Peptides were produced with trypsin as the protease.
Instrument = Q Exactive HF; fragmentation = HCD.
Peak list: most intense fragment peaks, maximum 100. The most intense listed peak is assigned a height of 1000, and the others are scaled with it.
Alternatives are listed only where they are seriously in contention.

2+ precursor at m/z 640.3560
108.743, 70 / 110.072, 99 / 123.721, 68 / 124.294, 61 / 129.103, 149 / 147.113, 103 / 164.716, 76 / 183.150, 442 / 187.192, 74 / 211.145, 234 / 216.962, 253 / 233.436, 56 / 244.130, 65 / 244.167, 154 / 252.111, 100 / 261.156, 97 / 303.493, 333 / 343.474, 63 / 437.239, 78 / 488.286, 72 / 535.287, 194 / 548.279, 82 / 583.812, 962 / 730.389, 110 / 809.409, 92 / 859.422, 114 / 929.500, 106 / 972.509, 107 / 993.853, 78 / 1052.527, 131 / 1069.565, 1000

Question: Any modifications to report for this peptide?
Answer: No, none.

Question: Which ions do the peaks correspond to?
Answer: y1 at 147.113, y2 at 261.156, y4 at 488.286, y6 at 730.389, y7 at 859.422, y8 at 972.509, y9 at 1069.565, y9++ at 535.287, y10++ at 583.812, b2 at 211.145, y1-H2O at 129.103, y2-NH3 at 244.130, a2 at 183.150, PPLE internal at 437.239

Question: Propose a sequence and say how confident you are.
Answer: LPPLENQVQNK
Est. probability: 99%

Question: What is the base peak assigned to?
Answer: The ion y9 accounts for m/z 1069.565: the last 9 residues (PLENQVQNK), charge 1+.

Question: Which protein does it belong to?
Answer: palmitoyl-protein hydrolase (Dmel\CG6567, Q9VGV9), residues 224 to 234.

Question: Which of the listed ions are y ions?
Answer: y1, y2, y4, y6, y7, y8, y9 and y10.

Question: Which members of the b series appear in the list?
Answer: b2.